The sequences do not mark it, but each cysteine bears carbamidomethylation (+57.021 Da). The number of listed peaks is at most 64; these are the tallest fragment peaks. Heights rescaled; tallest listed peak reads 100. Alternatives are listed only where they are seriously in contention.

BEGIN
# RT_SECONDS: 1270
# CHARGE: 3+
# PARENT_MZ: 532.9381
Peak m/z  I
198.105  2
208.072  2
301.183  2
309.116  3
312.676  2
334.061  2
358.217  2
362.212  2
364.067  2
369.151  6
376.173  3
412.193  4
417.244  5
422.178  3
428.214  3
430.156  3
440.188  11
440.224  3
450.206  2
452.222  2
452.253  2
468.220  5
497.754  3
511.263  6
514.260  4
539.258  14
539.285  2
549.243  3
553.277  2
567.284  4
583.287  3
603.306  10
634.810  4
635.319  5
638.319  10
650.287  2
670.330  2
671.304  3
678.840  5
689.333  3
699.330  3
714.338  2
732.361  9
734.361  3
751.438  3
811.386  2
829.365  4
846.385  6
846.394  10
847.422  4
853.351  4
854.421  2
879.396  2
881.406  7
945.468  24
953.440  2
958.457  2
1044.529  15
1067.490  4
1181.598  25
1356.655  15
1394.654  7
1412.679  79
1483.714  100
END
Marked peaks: 369.15 -> int. GSSH; 417.24 -> y3; 430.16 -> int. NEAD; 497.75 -> b10++; 514.26 -> y4-H2O; 553.28 -> b6; 603.31 -> y5; 634.81 -> y11++; 638.32 -> b13-H2O++; 714.34 -> y6-H2O; 732.36 -> y6; 829.37 -> y7-NH3; 846.39 -> y7; 945.47 -> y8; 1044.53 -> y9; 1181.60 -> y10; 1394.65 -> y13-H2O; 1412.68 -> y13; 1483.71 -> y14
Match: IAGSSHVVNEADLER (prob. 99%)
Chemical formula: C66H109N21O25
Calculated mass: 1595.7903 Da
Error: +1.3 ppm
Intensity explained: 66%
Taxon: Caulobacter vibrioides
Precursor neutral mass: 1595.792 Da
Order not shown by the fragments: G3-S4, A11-D12, L13-R15

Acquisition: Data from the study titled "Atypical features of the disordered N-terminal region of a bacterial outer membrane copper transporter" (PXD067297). Organism(s): Caulobacter vibrioides NA1000. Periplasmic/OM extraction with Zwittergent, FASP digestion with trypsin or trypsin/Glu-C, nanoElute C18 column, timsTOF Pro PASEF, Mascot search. Sample conditions: strain: NA1000; medium: PYE. Digestion: trypsin. Which instrument? timsTOF Pro.